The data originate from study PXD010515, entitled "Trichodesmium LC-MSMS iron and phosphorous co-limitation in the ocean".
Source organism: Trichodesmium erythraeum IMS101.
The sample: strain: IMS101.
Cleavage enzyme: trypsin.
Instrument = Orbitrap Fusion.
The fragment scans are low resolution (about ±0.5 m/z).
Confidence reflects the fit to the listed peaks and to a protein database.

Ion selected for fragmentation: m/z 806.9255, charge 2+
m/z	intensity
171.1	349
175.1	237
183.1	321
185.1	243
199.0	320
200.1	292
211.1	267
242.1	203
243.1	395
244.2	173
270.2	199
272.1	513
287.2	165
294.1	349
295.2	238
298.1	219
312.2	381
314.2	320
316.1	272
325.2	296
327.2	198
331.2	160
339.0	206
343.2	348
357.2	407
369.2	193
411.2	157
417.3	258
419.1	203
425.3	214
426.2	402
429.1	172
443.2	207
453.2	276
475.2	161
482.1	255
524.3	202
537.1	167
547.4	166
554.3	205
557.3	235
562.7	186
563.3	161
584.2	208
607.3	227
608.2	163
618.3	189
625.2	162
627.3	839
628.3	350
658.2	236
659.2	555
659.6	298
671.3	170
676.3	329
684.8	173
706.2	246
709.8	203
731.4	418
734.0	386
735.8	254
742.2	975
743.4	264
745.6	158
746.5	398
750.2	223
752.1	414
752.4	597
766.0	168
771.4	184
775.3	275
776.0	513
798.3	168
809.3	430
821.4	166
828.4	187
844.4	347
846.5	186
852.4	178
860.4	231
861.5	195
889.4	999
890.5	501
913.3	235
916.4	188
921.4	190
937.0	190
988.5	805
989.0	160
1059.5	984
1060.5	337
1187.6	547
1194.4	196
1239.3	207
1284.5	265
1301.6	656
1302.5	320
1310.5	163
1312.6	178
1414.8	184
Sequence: TPINQAVFDTTIHR
Confidence: confident
Lower-ranked matches: none in contention
Modified residues: none | Molecular formula: C71H113N21O22 | Precursor error: -0.3 ppm | Bond coverage: 10 of 13 | Protein: 4-hydroxy-3-methylbut-2-en-1-yl diphosphate synthase (ferredoxin) (ispG, Q10W70) | Location: 10-23 | Neutral mass: 1611.836 Da | Stretches of unproven order: T1-P2, I12-H13
Peak annotations:
- 175.1: y_1
- 425.3: y_3
- 627.3: y_5
- 742.2: y_6
- 889.4: y_7
- 988.5: y_8
- 1059.5: y_9
- 1187.6: y_10
- 1301.6: y_11
- 1414.8: y_12
- 199.0: b_2
- 426.2: b_4
- 554.3: b_5
- 625.2: b_6
- 607.3: b_6-H2O
- 171.1: a_2
- 294.1: y_2-H2O or b_3-H2O
- 312.2: b_3 or y_2
- 628.3: y_5 M+1
- 743.4: y_6 M+1
- 890.5: y_7 M+1
- 1060.5: y_9 M+1
- 1302.5: y_11 M+1